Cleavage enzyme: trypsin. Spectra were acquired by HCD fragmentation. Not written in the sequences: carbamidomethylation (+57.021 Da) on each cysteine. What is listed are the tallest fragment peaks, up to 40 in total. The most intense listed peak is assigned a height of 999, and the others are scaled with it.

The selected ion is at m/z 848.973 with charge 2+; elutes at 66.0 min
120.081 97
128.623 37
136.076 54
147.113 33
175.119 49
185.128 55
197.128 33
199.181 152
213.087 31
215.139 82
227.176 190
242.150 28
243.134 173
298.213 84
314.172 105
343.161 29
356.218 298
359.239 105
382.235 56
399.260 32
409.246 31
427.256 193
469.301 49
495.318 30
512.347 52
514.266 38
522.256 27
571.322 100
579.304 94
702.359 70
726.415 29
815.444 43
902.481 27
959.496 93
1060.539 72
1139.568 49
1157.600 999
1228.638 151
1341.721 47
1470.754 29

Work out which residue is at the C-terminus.
Arginine, i.e. R.

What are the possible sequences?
{"LLELAPTGSIMPDALR": "99%"}

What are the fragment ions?
175.12 y1 | 185.13 int(LA) | 199.18 a2 | 213.09 int(PD) | 215.14 int(LE-28) | 227.18 b2 | 243.13 int(LE) | 314.17 int(ELA) | 343.16 int(PTGS) | 356.22 b3 | 359.24 y3 | 427.26 int(LELA) | 469.30 b4 | 571.32 y5 | 579.30 y11^2 | 702.36 y6 | 815.44 y7 | 902.48 y8 | 959.50 y9 | 1060.54 y10 | 1157.60 y11 | 1228.64 y12 | 1341.72 y13 | 1470.75 y14

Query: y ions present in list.
y1, y3, y5, y6, y7, y8, y9, y10, y11, y12, y13 and y14.

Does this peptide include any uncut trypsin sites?
It has none.